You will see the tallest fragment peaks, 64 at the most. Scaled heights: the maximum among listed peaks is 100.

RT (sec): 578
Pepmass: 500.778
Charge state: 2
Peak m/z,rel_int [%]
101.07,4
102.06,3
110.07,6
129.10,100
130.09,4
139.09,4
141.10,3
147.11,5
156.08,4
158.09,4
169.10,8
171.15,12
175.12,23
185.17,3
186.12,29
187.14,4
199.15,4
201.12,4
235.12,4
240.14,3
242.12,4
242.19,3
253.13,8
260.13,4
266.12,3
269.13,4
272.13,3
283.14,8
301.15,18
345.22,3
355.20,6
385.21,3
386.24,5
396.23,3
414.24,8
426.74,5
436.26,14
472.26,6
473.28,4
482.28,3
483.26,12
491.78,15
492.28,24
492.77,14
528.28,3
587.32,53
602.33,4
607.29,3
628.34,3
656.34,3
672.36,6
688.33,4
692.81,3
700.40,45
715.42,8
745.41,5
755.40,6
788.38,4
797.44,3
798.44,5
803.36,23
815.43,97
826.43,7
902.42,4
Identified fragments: {"175.12": "y1+", "587.32": "y5+", "700.40": "y6+", "815.43": "y7+", "186.12": "b2+", "301.15": "b3+", "414.24": "b4+", "826.43": "b8+", "158.09": "y1-NH3+", "482.28": "y4-H2O+", "169.10": "b2-NH3+", "283.14": "b3-H2O+", "396.23": "b4-H2O+", "483.26": "b5-H2O+", "386.24": "a4+", "798.44": "a8+", "201.12": "internal-LS", "102.06": "imm E"}
Best hit: GKDLSPVER (prob. 0.99)
Mods: none; Chemical formula: C42H73N13O15; Calculated monoisotopic mass: 999.5349 Da; Bond coverage: 4 of 8; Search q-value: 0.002; Source protein: Protein-arginine kinase (mcsB, A0A1M6JZ25); Position in protein: 331-339; Termini: one end was not made by the enzyme; Order taken from the database: G1-K2, S5-E8

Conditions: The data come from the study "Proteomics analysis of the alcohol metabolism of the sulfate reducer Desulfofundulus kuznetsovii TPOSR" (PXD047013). Species sampled: Desulfofundulus sp. TPOSR. Protein cleavage by trypsin. Spectra from Orbitrap Exploris 480, fragmentation method HCD.